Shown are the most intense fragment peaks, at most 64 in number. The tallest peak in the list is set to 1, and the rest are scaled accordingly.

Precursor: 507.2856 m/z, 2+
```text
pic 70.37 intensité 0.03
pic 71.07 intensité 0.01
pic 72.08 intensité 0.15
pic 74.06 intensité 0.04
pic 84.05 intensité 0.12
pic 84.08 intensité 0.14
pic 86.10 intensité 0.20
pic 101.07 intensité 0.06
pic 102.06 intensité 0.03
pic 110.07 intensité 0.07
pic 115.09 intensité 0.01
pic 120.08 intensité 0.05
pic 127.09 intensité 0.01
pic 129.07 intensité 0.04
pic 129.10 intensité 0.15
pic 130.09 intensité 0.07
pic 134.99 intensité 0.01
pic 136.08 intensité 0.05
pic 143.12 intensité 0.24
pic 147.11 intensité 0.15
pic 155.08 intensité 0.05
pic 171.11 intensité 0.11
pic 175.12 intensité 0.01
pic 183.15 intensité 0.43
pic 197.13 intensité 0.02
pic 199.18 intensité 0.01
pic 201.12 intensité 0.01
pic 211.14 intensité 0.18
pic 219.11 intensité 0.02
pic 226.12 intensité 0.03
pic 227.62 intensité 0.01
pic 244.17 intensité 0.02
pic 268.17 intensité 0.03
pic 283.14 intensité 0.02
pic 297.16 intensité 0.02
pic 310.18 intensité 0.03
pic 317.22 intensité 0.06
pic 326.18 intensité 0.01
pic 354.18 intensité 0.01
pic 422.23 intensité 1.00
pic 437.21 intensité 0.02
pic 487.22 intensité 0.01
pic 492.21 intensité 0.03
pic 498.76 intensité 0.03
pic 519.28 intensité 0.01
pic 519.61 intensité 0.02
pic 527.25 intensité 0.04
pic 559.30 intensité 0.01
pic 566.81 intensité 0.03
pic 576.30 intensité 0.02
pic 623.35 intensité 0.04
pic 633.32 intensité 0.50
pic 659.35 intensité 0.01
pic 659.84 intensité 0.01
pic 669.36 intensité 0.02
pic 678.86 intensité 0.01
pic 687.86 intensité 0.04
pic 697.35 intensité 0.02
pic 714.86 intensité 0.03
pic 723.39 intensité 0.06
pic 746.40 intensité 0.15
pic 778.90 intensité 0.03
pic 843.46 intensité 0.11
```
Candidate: AVPLGGSDGLK, 0.99
Chemical formula: C44H76N12O15; Calculated mass: 1012.5553 Da; Bond coverage: 7 of 10
Fragment matches:
mz,ion
72.08,imm(V)
84.08,imm(K-NH3)
86.10,imm(L/I)
129.10,y1-H2O
130.09,y1-NH3
143.12,a2
147.11,y1
171.11,b2
183.15,int PL-CO
197.13,int VP
211.14,int PL
268.17,b3
317.22,y3
422.23,y9^2
519.28,y5
527.25,int PLGGSD
576.30,y6
633.32,y7
669.36,a8
697.35,b8
746.40,y8
843.46,y9

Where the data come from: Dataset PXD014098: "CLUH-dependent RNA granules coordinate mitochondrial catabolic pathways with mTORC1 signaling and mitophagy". Organism of origin: Mus musculus. Digestion: trypsin. These are HCD spectra acquired on Q Exactive.